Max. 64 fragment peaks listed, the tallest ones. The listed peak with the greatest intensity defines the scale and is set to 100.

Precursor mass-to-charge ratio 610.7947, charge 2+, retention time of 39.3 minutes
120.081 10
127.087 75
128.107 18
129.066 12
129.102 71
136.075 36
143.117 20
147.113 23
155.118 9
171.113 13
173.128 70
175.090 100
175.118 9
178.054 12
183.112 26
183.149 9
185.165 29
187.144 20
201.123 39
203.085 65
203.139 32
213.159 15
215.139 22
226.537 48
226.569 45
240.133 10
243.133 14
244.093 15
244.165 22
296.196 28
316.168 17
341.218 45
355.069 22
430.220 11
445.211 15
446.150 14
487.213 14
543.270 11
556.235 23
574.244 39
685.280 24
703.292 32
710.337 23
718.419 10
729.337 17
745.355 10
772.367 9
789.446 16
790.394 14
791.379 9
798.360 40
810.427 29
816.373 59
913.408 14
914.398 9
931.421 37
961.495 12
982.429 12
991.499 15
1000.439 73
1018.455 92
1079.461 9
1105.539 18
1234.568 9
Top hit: AMLEKGDADSIA (very high, 99%)
Modified residues: none; Calculated mass: 1219.5755 Da; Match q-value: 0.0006; Protein: ABC-type dipeptide transport system, periplasmic component (Ferpe_0761, H9UBI5); Protein positions: 300-311; Protein's organism: Fervidobacterium pennivorans; Peptide ends: one end was not made by the enzyme; Order taken from the database: A1-M2, K5-D7, A8-D9, I11-A12
Marked peaks: 175.090 is a2, 203.085 is b2, 203.139 is y2, 244.093 is int(GDA), 316.168 is b3, 445.211 is b4, 745.355 is b7, 913.408 is b9-H2O, 914.398 is b9-NH3, 931.421 is b9, 1000.439 is b10-H2O, 1018.455 is b10

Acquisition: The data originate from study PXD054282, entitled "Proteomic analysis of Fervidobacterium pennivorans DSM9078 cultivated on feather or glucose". The biological material was derived from Fervidobacterium pennivorans DSM 9078. The sample: strain: DSM 9078; genome: CP003260. Proteins were cut into peptides with trypsin. Instrument = Orbitrap Exploris 480.